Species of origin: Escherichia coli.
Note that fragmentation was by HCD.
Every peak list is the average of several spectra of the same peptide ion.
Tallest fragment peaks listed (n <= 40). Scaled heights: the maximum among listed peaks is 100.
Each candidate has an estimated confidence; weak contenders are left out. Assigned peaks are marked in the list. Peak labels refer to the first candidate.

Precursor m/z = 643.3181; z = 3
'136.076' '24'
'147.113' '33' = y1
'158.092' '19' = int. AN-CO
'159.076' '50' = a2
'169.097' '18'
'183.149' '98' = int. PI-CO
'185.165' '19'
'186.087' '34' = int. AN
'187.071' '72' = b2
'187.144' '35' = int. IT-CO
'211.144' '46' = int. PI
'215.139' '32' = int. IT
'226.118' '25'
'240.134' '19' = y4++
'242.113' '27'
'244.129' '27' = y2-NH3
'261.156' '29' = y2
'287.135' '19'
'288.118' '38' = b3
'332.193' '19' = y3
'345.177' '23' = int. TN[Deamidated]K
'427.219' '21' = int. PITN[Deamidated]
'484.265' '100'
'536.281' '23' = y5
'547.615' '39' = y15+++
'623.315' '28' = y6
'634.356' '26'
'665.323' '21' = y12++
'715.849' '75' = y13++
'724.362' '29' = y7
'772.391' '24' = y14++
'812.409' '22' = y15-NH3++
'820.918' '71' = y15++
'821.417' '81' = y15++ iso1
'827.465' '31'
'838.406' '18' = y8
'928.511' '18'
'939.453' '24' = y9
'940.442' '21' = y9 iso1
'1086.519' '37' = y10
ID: N[Deamidated]ATPITN[Deamidated]KFTNTSGFANK
Assignment confidence: 0.98
Other contenders: none close
Modified residues: deamidation on N1 and deamidation on N7
Elemental formula: C84H130N22O30
Order taken from the database: N1-A2, N7-K8